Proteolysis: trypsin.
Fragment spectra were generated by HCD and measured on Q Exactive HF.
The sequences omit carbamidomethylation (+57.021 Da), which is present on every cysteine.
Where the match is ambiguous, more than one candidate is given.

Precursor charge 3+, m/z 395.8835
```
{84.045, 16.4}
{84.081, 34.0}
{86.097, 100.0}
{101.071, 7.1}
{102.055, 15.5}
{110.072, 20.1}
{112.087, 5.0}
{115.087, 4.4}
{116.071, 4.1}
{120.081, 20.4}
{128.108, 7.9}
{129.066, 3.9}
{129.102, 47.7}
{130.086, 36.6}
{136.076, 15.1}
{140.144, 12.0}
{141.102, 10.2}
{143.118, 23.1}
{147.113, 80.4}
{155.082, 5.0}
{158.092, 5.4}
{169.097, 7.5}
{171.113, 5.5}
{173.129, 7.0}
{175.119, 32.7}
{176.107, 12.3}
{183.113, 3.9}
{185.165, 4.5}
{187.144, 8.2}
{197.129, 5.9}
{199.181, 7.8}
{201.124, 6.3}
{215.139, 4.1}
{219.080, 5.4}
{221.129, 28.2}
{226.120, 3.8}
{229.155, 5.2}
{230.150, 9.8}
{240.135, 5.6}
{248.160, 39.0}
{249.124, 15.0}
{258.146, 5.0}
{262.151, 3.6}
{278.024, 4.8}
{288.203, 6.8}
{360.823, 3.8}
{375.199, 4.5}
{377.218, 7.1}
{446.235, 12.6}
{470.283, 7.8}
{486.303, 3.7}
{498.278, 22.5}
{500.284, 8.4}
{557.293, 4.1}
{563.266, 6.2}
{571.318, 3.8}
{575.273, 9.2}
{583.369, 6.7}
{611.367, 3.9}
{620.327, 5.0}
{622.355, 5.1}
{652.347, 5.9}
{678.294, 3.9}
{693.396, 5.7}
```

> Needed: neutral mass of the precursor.
Multiplying (m/z − 1.00728) by 3 gives a neutral mass of 1184.629 Da.

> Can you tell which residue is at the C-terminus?
Arginine [R].

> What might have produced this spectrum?
#1 RGVGAGLEAAER, high, 99%

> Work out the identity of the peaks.
84.045 is E-H2O immonium; 86.097 is L/I immonium; 102.055 is E immonium; 112.087 is R-NH3 immonium; 158.092 is y1-NH3; 175.119 is y1; 221.129 is b5++; 375.199 is y3; 446.235 is y4; 470.283 is a6; 498.278 is b6; 575.273 is y5; 583.369 is a7; 611.367 is b7

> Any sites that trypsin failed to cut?
The chain stayed uncut after R1, which makes 1.

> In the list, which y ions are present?
y1, y3, y4 and y5.